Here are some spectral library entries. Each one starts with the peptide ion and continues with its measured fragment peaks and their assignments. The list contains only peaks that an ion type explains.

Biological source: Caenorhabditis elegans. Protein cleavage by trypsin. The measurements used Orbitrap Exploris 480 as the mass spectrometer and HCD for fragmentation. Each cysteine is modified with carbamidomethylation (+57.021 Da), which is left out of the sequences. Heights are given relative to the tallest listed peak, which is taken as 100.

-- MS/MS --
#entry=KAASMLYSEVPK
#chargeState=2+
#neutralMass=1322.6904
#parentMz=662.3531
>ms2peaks
129.1016 ... 62 y1-H2O
136.0750 ... 11 immonium Y
147.1122 ... 18 y1
183.1111 ... 8 b2-NH3
226.1545 ... 16 y2-H2O
244.1644 ... 100 y2
343.2335 ... 6 y3
602.3326 ... 5 b6
722.3712 ... 12 y6
765.4009 ... 9 b7
963.4620 ... 6 b9-H2O
966.4848 ... 10 y8
981.4711 ... 18 b9
1052.5444 ... 9 a10
1053.5282 ... 9 y9
1080.5253 ... 25 b10
1124.5560 ... 19 y10
1195.5845 ... 18 y11
Posterior probability: 99%

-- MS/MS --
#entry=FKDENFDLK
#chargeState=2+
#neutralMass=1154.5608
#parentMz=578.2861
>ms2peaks
120.0801 ... 100 immonium F
129.1015 ... 70 y1-H2O
130.0856 ... 4 y1-NH3
147.1118 ... 11 y1
242.1844 ... 2 y2-H2O
260.1955 ... 21 y2
276.1691 ... 5 b2
359.1186 ... 2 DEN internal
375.2237 ... 4 y3
377.1456 ... 2 NFD internal
391.1954 ... 2 b3
496.2419 ... 3 y8-NH3^2+
504.7531 ... 12 y8^2+
520.2437 ... 2 b4
634.2938 ... 2 b5
636.3356 ... 4 y5
765.3762 ... 5 y6
862.3874 ... 3 y7-H2O
863.3766 ... 2 y7-NH3
880.3995 ... 34 y7
896.3755 ... 7 b7
1008.5052 ... 6 y8
Posterior probability: 99%

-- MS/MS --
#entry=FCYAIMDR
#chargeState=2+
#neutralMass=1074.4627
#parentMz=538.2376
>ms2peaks
120.0801 ... 90 immonium F
136.0749 ... 23 immonium Y
175.1184 ... 28 y1
273.1194 ... 5 y2-NH3
280.1096 ... 7 a2
308.1042 ... 32 b2
404.1569 ... 7 y3-NH3
421.1854 ... 16 y3
471.1664 ... 7 b3
534.2664 ... 19 y4
605.3028 ... 46 y5
768.3670 ... 100 y6
928.4022 ... 19 y7
Posterior probability: 99%

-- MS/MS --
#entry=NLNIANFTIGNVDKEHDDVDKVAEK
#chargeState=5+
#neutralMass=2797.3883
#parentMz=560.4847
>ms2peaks
120.0800 ... 87 immonium F
129.1018 ... 19 y1-H2O
130.0852 ... 8 y1-NH3
147.1123 ... 10 y1
171.1124 ... 5 IG internal
172.0717 ... 10 GN internal
186.0863 ... 10 AN internal
187.1429 ... 35 TI-CO internal
200.1382 ... 100 a2
211.1072 ... 6 b2-NH3
215.1385 ... 8 TI internal
228.1328 ... 45 b2
276.1541 ... 6 y2
342.1754 ... 18 b3
347.1897 ... 11 y3
446.2570 ... 8 y4
455.2586 ... 18 b4
509.2677 ... 6 b5-NH3
526.2983 ... 10 b5
574.3570 ... 10 y5
578.2797 ... 7 y10^2+
580.9500 ... 8 y15^3+
599.9548 ... 45 y16^3+
623.3136 ... 8 b6-NH3
637.6505 ... 47 y17^3+
640.3383 ... 10 b6
642.8000 ... 5 y11^2+
671.3326 ... 17 y18^3+
706.8557 ... 9 y12^2+
720.3533 ... 16 y19^3+
764.3619 ... 17 y13^2+
770.3751 ... 8 b7-NH3
782.0468 ... 8 y21^3+
782.3770 ... 15 y21^3+ isotope
787.4104 ... 7 b7
788.4426 ... 5 y7
813.8961 ... 14 y14^2+
870.9220 ... 8 y15^2+
871.4247 ... 9 b8-NH3
890.4308 ... 5 y16-H2O^2+
890.9178 ... 13 y16-NH3^2+
899.4307 ... 61 y16^2+
903.4774 ... 8 y8
955.9704 ... 15 y17^2+
1006.4897 ... 12 y18^2+
1018.5078 ... 7 y9
Posterior probability: 99%

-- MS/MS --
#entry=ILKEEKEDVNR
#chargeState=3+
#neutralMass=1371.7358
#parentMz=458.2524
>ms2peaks
175.1179 ... 12 y1
199.1795 ... 40 a2
227.1742 ... 9 b2
289.1592 ... 6 y2
388.2287 ... 11 y3
500.7361 ... 17 y8-H2O^2+
501.2307 ... 16 y8-NH3^2+
503.2565 ... 15 y4
509.7422 ... 16 y8^2+
565.2825 ... 14 y9-NH3^2+
573.7878 ... 100 y9^2+
630.3328 ... 56 y10^2+
632.3000 ... 21 y5
760.3888 ... 9 y6
889.4370 ... 18 y7
1018.4702 ... 23 y8
Posterior probability: 99%

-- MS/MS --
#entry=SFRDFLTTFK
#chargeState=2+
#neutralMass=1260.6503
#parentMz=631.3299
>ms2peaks
120.0801 ... 100 immonium F
129.1018 ... 60 y1-H2O
130.0852 ... 30 y1-NH3
147.1119 ... 69 y1
294.1796 ... 29 y2
395.2261 ... 12 y3
496.2712 ... 7 y4
622.3220 ... 12 prec-H2O^2+
622.8192 ... 17 prec-NH3^2+
653.3026 ... 7 b5
766.3801 ... 13 b6
849.4092 ... 12 b7-H2O
867.4218 ... 12 b7
950.4606 ... 21 b8-H2O
968.4750 ... 42 b8
1115.5488 ... 19 b9
Posterior probability: 99%